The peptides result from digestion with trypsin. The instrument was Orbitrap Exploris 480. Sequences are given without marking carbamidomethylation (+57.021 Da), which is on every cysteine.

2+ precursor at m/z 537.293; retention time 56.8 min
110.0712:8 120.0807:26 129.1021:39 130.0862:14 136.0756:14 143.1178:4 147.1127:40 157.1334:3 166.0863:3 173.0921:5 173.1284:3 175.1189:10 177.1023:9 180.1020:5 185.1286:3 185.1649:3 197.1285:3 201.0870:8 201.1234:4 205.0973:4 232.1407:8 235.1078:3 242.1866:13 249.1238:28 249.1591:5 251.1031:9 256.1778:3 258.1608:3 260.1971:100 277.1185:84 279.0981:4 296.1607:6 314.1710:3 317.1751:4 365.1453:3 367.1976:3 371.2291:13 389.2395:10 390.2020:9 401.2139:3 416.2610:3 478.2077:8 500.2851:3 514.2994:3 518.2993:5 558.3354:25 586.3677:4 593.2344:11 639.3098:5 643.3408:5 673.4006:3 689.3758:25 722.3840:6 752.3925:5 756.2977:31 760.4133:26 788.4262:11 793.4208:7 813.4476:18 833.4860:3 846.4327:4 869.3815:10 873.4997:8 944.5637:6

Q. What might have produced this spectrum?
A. EALAMGLVNR
Assignment confidence: near certain, 99%

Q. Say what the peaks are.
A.
173.09: a2
175.12: y1
201.09: b2
296.16: b3-H2O
314.17: b3
367.20: b4-H2O
558.34: y5
689.38: y6
760.41: y7
873.50: y8

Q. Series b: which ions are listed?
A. b2 and b3.

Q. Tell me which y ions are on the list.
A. y1, y5, y6, y7 and y8.

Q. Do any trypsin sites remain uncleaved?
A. Missed cleavages: none.